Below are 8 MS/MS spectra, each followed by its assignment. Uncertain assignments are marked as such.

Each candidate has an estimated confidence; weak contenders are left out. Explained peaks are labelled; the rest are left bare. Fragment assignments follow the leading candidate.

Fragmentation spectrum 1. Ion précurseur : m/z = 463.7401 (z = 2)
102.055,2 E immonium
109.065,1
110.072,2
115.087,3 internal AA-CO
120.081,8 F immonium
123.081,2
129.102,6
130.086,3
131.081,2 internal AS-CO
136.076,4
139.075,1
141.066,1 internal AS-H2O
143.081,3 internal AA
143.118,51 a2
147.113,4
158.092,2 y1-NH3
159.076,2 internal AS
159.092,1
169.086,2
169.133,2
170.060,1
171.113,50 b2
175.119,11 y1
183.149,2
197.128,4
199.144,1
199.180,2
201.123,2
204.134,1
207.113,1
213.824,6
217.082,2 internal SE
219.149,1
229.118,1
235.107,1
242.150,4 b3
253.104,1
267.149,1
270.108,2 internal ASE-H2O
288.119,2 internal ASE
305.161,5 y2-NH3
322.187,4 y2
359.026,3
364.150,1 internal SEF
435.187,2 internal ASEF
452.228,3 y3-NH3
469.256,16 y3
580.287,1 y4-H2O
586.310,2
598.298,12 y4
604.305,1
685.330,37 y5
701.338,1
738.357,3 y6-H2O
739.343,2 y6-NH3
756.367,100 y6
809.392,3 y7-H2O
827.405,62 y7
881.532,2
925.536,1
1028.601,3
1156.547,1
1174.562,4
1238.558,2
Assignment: VAASEFFR 99%

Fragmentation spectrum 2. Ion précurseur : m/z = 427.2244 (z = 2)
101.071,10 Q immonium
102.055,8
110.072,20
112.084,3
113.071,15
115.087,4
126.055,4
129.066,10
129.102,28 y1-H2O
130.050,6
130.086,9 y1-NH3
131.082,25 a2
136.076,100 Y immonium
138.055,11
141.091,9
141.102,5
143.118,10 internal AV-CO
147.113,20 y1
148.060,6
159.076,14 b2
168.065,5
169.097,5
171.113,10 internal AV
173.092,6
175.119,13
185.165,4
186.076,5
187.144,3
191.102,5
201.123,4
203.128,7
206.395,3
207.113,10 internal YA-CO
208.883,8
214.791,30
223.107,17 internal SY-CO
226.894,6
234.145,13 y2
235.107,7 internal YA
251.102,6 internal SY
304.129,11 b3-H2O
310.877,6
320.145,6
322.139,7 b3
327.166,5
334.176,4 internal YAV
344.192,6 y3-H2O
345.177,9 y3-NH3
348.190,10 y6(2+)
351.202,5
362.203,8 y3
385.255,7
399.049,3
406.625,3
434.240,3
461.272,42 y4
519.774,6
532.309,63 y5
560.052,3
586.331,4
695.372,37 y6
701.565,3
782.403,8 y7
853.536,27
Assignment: ASYAVQSK 99%

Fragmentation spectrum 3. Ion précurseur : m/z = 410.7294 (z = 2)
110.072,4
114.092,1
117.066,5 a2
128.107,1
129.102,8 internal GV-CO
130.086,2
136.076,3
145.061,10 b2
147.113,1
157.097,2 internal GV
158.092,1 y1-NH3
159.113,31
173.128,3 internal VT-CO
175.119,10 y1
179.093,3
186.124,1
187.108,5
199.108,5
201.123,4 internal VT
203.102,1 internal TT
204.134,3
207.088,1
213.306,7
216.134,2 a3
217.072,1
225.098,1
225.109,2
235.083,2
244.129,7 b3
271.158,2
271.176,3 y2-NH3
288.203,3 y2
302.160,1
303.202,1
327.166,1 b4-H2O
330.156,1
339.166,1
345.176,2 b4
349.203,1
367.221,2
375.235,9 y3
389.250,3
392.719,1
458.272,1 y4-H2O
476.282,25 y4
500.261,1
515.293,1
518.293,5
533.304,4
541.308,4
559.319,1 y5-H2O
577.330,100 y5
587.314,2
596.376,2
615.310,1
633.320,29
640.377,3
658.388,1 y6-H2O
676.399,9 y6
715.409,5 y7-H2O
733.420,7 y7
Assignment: SGVTTSLR 99%

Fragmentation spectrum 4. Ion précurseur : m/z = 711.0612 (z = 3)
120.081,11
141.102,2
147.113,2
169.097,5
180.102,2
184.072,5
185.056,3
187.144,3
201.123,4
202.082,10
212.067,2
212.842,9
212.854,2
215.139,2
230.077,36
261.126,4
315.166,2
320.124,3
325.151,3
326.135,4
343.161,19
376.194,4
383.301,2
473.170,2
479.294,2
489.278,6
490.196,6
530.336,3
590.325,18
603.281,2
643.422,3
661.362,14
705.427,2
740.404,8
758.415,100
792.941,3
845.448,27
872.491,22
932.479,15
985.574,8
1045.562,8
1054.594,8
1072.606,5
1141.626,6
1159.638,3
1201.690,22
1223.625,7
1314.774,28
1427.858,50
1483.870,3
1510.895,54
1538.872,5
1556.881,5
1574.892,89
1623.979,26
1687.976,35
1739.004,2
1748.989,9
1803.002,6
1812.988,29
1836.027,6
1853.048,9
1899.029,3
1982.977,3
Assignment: no confident match

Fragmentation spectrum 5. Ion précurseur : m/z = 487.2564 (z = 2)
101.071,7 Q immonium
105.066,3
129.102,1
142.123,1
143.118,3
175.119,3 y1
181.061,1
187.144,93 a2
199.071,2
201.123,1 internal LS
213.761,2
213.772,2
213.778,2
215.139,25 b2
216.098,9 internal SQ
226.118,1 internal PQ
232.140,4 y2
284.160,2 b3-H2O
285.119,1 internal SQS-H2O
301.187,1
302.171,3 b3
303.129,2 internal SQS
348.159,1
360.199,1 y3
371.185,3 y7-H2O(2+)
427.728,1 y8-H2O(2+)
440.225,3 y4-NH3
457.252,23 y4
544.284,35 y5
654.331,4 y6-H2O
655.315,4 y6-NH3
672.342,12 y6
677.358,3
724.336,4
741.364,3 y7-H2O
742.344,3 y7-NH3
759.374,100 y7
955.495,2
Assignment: TLSQSPQGR 99%

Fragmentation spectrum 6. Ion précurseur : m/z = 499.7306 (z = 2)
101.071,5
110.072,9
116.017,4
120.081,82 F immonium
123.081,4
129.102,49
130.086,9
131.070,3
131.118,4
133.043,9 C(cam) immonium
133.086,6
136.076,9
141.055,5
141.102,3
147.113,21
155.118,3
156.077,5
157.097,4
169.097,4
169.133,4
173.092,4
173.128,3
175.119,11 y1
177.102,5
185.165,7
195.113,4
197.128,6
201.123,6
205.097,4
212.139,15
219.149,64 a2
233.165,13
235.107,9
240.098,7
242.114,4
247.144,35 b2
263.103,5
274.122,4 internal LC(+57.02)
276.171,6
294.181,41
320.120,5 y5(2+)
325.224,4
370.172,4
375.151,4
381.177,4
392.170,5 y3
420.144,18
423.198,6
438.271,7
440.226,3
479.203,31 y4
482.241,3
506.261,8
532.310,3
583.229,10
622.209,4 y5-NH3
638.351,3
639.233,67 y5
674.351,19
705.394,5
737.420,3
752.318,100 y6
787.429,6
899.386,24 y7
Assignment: VFLC(+57.02)SGC(+57.02)R 99%

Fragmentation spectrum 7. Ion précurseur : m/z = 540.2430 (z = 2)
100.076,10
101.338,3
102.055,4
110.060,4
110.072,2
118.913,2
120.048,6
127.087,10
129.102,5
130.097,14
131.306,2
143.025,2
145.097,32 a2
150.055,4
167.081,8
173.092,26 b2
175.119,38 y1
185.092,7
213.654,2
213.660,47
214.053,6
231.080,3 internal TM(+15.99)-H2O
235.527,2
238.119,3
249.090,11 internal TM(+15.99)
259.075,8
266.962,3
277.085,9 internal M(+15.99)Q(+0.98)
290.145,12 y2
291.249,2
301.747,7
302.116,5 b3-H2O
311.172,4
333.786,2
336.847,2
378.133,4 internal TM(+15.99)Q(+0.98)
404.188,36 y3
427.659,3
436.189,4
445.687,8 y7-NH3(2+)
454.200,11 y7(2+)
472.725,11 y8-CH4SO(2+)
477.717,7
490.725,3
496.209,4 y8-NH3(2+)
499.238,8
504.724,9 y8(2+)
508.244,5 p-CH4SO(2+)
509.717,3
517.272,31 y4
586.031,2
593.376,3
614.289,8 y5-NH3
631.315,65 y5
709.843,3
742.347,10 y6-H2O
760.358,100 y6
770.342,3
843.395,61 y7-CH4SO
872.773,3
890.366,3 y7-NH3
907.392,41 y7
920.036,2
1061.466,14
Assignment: ATM(+15.99)Q(+0.98)NLNDR 99%

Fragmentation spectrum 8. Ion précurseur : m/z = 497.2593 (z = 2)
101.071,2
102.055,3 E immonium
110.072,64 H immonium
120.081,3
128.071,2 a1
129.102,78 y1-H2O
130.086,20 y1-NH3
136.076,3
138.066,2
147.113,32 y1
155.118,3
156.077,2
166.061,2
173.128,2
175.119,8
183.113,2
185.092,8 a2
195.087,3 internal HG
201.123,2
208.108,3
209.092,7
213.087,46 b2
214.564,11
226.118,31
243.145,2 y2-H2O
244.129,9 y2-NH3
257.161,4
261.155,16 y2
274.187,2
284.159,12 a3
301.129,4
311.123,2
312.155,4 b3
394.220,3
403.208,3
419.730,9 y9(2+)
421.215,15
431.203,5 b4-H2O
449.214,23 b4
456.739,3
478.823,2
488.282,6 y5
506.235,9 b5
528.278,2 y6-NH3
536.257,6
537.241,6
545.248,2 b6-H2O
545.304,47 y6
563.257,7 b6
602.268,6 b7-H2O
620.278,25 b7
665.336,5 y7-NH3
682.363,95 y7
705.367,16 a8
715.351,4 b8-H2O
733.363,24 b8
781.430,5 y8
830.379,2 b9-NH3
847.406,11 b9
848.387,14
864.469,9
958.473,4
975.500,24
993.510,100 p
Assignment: (+26.02)-EGVHGGGLNK 90%

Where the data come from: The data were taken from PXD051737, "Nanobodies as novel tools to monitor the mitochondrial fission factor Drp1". Organism: Homo sapiens. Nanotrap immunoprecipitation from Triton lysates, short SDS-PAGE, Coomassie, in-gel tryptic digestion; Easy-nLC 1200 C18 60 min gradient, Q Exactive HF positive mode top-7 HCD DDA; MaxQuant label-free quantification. Digestion was done with trypsin. Measured on Q Exactive HF. Multiply charged fragments may be listed at their singly charged m/z, since the data were charge-deconvoluted.